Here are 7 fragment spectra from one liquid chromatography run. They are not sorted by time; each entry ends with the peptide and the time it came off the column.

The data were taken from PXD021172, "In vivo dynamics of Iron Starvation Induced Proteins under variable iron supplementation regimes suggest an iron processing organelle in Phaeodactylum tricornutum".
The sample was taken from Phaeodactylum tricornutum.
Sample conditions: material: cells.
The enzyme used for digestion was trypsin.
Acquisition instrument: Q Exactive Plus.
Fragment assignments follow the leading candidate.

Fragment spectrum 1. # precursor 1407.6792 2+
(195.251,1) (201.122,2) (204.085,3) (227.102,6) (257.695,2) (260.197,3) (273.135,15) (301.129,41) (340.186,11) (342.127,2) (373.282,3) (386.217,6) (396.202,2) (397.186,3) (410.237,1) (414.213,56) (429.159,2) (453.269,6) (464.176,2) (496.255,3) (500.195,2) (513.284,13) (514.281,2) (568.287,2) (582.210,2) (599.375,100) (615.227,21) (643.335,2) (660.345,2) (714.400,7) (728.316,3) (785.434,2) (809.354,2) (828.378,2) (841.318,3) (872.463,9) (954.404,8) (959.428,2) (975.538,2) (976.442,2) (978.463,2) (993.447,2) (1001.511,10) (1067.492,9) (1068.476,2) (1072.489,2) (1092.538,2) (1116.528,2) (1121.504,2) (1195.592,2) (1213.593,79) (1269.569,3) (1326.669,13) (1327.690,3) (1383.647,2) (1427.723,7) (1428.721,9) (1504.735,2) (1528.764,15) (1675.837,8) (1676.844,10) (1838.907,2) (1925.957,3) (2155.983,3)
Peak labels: y2+ +LK at 260.197 | y3+ +L at 373.282 | y5+ +PE at 599.375 | y6+ +D at 714.400 | y7+ +A at 785.434 | y8+ +S at 872.463 | y9+ +E at 1001.511 | y10+ +D at 1116.528 | y11+ +P at 1213.593 | y12+ +I at 1326.669 | y13+ +T at 1427.723 | y14+ +T at 1528.764 | y15+ +F at 1675.837 | y16+ +Y at 1838.907 | y17+ +S at 1925.957 | b2+ +NW at 301.129 | b3+ +L at 414.213 | b4+ +V at 513.284 | b5+ +F at 660.345 | b8+ +DNS at 976.442 | y11-H2O+ at 1195.592 | b3-H2O+ at 396.202 | b3-NH3+ at 397.186 | b4-NH3+ at 496.255 | b5-NH3+ at 643.335 | b8-NH3+ at 959.428 | b9-H2O+ at 1121.504 | b10-NH3+ at 1269.569 | a2+ at 273.135 | a3+ at 386.217 | internal-PE at 227.102 | internal-PEL at 340.186 | internal-PDE at 342.127 | internal-PDES at 429.159 | internal-PELL at 453.269 | internal-FDNS at 464.176 | internal-PDESA at 500.195 | internal-PDESAD at 615.227 | y13+ iso1 at 1428.721 | y15+ iso1 at 1676.844
Top candidate: NWLVFDNSYFTTIPDESADPELLK
Match confidence: 99%
Elution time: 87.6 minutes

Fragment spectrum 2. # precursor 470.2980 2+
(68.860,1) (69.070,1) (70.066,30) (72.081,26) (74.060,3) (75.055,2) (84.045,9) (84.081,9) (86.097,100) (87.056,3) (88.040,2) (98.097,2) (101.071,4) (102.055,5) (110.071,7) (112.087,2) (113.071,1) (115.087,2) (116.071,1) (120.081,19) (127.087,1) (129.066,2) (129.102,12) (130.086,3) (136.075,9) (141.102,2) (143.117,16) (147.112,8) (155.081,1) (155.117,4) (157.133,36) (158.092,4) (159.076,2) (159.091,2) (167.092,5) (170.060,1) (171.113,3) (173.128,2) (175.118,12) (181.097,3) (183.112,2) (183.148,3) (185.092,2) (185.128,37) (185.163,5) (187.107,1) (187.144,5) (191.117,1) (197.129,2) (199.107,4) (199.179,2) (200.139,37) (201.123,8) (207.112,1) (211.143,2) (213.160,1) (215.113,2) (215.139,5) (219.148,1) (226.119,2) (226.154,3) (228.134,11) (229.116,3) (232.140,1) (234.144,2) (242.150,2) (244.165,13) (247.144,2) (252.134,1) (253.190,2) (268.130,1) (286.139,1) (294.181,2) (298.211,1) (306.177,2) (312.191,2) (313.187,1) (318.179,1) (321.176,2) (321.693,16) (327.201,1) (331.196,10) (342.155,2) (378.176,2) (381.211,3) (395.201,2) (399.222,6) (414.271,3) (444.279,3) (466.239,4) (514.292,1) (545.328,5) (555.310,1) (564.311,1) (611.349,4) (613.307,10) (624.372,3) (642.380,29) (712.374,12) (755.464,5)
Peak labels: y1+ +K at 147.112 | y2+ +P at 244.165 | y3+ +S at 331.196 | y4+ +I at 444.279 | y5+ +T at 545.328 | y6+ +P at 642.380 | y6++ at 321.693 | y7+ +L at 755.464 | b2+ +AL at 185.128 | b3+ +L at 298.211 | y1-H2O+ at 129.102 | y1-NH3+ at 130.086 | y2-H2O+ at 226.154 | y3-H2O+ at 313.187 | y6-H2O+ at 624.372 | a2+ at 157.133 | internal-PT-CO at 171.113 | internal-IS-CO at 173.128 | internal-PT-H2O at 181.097 | internal-IS-H2O at 183.112 | internal-LP-CO at 183.148 | internal-SP at 185.092 | internal-TI-CO at 187.144 | internal-TI-H2O at 197.129 | internal-PT at 199.107 | internal-IS at 201.123 | internal-LP at 211.143 | internal-TI at 215.139 | internal-LPT-H2O at 294.181 | internal-LPT at 312.191 | internal-PTIS at 399.222 | imm. P at 70.066 | imm. T at 74.060 | imm. K-NH3 at 84.081 | imm. L/I at 86.097
Top candidate: ALLPTISPK
Match confidence: 99%
Elution time: 43.2 minutes

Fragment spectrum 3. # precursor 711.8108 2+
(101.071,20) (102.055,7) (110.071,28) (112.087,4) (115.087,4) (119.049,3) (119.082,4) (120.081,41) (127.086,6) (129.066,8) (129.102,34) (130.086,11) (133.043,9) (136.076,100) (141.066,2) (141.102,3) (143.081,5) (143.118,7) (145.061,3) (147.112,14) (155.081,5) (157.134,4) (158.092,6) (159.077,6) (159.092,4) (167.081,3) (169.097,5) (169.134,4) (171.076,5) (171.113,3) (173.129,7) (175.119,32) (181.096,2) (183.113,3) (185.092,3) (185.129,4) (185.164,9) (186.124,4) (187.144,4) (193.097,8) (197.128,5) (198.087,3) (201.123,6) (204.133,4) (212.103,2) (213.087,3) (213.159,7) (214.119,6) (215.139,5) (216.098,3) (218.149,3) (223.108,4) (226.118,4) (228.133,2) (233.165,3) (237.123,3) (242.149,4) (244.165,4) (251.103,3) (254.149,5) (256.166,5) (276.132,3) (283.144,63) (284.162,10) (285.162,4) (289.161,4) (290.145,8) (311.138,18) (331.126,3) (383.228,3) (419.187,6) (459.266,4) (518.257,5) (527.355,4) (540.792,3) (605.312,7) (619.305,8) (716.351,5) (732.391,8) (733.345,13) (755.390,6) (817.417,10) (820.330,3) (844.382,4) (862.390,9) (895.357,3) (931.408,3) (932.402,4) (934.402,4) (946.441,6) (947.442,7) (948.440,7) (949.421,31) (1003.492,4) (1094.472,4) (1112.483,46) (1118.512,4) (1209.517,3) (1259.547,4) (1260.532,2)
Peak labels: y1+ +R at 175.119 | y2+ +D at 290.145 | y3+ +E at 419.187 | y4+ +V at 518.257 | y5+ +T at 619.305 | y6+ +N at 733.345 | y7+ +E at 862.390 | y8+ +S at 949.421 | y9+ +Y at 1112.483 | y10+ +F at 1259.547 | b2+ +YF at 311.138 | y1-NH3+ at 158.092 | y7-H2O+ at 844.382 | y8-H2O+ at 931.408 | y9-H2O+ at 1094.472 | a2+ at 283.144 | internal-TV-CO at 173.129 | internal-TV-H2O at 183.113 | internal-NT-H2O at 198.087 | internal-TV at 201.123 | internal-NT at 216.098 | internal-YS-CO at 223.108 | internal-YS at 251.103 | internal-SEN at 331.126 | imm. E at 102.055 | imm. R-NH3 at 112.087 | imm. F at 120.081 | imm. Y at 136.076
Top candidate: YFYSENTVEDR
Match confidence: 99%
Probable second peptide in the scan: SGC(+57.02)DWTEQGIGGR, charge 2, m/z 711.81; its peaks: b2+ at 145.061 | y3+ at 289.161 | y5+ at 459.266 | y8+ at 817.417 | y9+ at 1003.492
Elution time: 34.1 minutes

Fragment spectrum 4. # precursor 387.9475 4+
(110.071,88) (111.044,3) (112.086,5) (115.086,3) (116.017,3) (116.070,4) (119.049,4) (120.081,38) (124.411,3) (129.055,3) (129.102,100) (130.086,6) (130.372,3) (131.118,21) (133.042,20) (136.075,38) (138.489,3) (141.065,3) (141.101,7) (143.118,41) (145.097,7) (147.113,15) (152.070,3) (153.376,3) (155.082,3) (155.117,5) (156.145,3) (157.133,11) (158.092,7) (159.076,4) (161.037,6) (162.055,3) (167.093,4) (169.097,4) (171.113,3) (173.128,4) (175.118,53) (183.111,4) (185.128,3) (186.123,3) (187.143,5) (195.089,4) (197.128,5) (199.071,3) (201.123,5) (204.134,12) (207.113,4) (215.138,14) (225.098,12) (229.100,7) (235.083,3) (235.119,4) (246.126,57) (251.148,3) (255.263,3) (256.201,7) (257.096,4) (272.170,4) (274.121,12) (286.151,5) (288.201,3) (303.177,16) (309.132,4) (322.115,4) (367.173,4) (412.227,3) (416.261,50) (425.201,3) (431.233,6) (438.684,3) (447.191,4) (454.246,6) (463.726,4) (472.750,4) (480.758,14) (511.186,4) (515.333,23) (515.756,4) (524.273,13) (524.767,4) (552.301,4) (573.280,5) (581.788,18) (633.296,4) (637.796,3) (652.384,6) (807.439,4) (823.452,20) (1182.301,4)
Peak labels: y1+ +R at 175.118 | y2+ +Q at 303.177 | y3+ +I at 416.261 | y4+ +V at 515.333 | y5+ +H at 652.384 | y7+ +GN at 823.452 | y7++ at 412.227 | y8++ +H at 480.758 | y9++ +S at 524.273 | y10++ +D at 581.788 | b2+ +LC(+57.02) at 274.121 | y1-NH3+ at 158.092 | y2-NH3+ at 286.151 | y9-NH3++ at 515.756 | y10-NH3++ at 573.280 | a2+ at 246.126 | internal-HG-CO at 167.093 | internal-HG at 195.089 | internal-SH at 225.098 | internal-HGN at 309.132 | imm. H at 110.071 | imm. R-NH3 at 112.086 | imm. C(cam) at 133.042
Top candidate: LC(+57.02)IDSHGNHVIQR
Match confidence: 99%
Elution time: 19.2 minutes

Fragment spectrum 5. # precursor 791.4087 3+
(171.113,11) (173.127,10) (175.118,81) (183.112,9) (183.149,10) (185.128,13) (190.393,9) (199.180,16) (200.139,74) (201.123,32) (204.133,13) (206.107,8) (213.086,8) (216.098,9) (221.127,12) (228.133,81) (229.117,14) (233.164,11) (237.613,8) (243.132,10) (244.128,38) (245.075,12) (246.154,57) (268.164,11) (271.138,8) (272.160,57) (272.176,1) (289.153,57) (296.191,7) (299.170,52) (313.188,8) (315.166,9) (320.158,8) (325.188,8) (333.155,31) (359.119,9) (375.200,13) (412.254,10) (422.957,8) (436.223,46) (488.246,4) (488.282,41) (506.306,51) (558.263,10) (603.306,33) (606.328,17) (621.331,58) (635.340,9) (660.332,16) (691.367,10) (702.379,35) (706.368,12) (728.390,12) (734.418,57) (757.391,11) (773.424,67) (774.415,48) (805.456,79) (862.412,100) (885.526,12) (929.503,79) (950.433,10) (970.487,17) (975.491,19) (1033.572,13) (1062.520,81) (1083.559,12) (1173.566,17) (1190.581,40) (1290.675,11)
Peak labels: y1+ +R at 175.118 | y2+ +A at 246.154 | y3+ +E at 375.200 | y4+ +I at 488.282 | y5+ +D at 603.306 | y6+ +V at 702.379 | y7+ +C(+57.02) at 862.412 | y8+ +L at 975.491 | y8++ at 488.246 | y9+ +S at 1062.520 | y10+ +Q at 1190.581 | b2+ +NI at 228.133 | b3+ +A at 299.170 | b4+ +L at 412.254 | b9+ at 970.487 | b10+ +I at 1083.559 | y10-NH3+ at 1173.566 | y13-H2O++ at 757.391 | a2+ at 200.139 | internal-SL-CO at 173.127 | internal-SL-H2O at 183.112 | internal-IA at 185.128 | internal-SL at 201.123 | internal-QS at 216.098 | internal-LD at 229.117 | internal-EI at 243.132 | internal-DE at 245.075 | internal-LNS at 315.166
Top candidate: NIALNSLDEIVQSLC(+57.02)VDIEAR
Match confidence: 99%
Elution time: 96.9 minutes

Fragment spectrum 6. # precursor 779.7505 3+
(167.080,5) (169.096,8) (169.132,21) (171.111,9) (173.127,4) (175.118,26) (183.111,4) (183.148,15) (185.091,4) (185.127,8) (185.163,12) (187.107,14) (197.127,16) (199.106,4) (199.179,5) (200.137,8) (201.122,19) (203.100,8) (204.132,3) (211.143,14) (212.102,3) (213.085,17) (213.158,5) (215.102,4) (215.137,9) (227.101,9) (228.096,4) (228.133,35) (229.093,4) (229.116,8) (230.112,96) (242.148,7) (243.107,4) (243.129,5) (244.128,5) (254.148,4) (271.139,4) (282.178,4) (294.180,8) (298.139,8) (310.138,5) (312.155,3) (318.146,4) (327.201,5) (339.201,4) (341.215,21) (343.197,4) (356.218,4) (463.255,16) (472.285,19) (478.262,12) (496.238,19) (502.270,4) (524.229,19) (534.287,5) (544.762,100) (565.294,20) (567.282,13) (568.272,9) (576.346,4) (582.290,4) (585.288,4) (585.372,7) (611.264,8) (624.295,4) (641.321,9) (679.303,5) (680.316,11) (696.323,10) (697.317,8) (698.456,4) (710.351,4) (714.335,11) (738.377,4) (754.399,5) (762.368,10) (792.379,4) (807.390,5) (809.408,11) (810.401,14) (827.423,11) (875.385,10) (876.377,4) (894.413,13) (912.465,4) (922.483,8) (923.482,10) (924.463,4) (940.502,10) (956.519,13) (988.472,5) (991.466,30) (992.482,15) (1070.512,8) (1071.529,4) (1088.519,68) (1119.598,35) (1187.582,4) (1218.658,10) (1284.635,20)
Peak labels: y2+ +FK at 294.180 | y4+ +PS at 478.262 | y5+ +S at 565.294 | y6+ +D at 680.316 | y8+ +DV at 894.413 | y9+ +P at 991.466 | y9++ at 496.238 | y10+ +P at 1088.519 | y10++ at 544.762 | y11+ +V at 1187.582 | y12+ +P at 1284.635 | b2+ +SV at 187.107 | b6+ at 585.288 | b7+ +E at 714.335 | b8+ +I at 827.423 | b9+ +I at 940.502 | y7-NH3+ at 762.368 | y10-H2O+ at 1070.512 | b2-H2O+ at 169.096 | b6-H2O+ at 567.282 | b6-NH3+ at 568.272 | b7-H2O+ at 696.323 | b7-NH3+ at 697.317 | b8-H2O+ at 809.408 | b8-NH3+ at 810.401 | b9-H2O+ at 922.483 | b9-NH3+ at 923.482 | internal-PPD at 310.138 | internal-PDV at 312.155 | internal-EII at 356.218 | internal-PPDVD at 524.229 | internal-PPDVDS at 611.264
Top candidate: SVANNVEIIIPVPPDVDSPSFK
Match confidence: 99%
Probable second peptide in the scan: LNLVYEELLPSIR, charge 2, m/z 779.95; its peaks: y1+ at 175.118 | b2+ at 228.133 | b3+ at 341.215 | y4+ at 472.285 | y9+ at 1119.598 | y10+ at 1218.658
Elution time: 72.2 minutes

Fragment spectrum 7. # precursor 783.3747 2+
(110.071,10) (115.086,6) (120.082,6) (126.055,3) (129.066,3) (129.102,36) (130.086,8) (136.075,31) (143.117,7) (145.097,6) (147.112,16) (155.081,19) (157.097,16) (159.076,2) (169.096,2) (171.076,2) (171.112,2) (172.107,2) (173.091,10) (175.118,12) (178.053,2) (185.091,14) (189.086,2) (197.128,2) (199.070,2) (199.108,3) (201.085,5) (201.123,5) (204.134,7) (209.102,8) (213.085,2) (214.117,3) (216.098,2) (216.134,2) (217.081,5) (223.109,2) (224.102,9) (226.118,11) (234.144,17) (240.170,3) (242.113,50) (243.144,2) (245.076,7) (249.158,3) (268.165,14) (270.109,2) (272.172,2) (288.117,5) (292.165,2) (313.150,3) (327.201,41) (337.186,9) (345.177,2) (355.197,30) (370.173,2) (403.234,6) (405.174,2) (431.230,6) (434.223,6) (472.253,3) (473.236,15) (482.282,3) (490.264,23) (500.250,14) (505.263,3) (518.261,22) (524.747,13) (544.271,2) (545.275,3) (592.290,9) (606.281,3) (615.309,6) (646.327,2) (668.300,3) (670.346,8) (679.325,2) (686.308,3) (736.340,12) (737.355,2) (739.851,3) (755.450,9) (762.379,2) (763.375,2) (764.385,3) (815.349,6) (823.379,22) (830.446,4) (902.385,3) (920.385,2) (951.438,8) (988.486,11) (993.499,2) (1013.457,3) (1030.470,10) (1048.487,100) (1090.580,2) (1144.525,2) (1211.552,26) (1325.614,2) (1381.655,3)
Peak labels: y1+ +K at 147.112 | y2+ +S at 234.144 | y4+ +AE at 434.223 | y5+ +A at 505.263 | y6+ +S at 592.290 | y7+ +S at 679.325 | y8+ +G at 736.340 | y9+ +S at 823.379 | y10+ +Q at 951.438 | y11+ +P at 1048.487 | y11++ at 524.747 | y12+ +Y at 1211.552 | y12++ at 606.281 | y14+ +GL at 1381.655 | y15++ +P at 739.851 | b2+ +SP at 185.091 | b3+ +G at 242.113 | b4+ +L at 355.197 | b5+ +Y at 518.261 | b6+ +P at 615.309 | y1-H2O+ at 129.102 | y1-NH3+ at 130.086 | y2-H2O+ at 216.134 | y3-H2O+ at 345.177 | y11-H2O+ at 1030.470 | b3-H2O+ at 224.102 | b4-H2O+ at 337.186 | b5-H2O+ at 500.250 | a2+ at 157.097 | a3+ at 214.117 | a4+ at 327.201 | a5+ at 490.264 | internal-GL-CO at 143.117 | internal-PG at 155.081 | internal-SA at 159.076 | internal-GL at 171.112 | internal-AE-CO at 173.091 | internal-ES-CO at 189.086 | internal-ES-H2O at 199.070 | internal-AE at 201.085 | internal-QS at 216.098 | internal-ES at 217.081 | internal-PQ at 226.118 | internal-PGL at 268.165 | internal-AES-H2O at 270.109 | internal-AES at 288.117 | internal-PQS at 313.150 | internal-PQSG at 370.173 | internal-PGLY at 431.230 | imm. Y at 136.075
Top candidate: SPGLYPQSGSSAAESK
Match confidence: 99%
Elution time: 24.0 minutes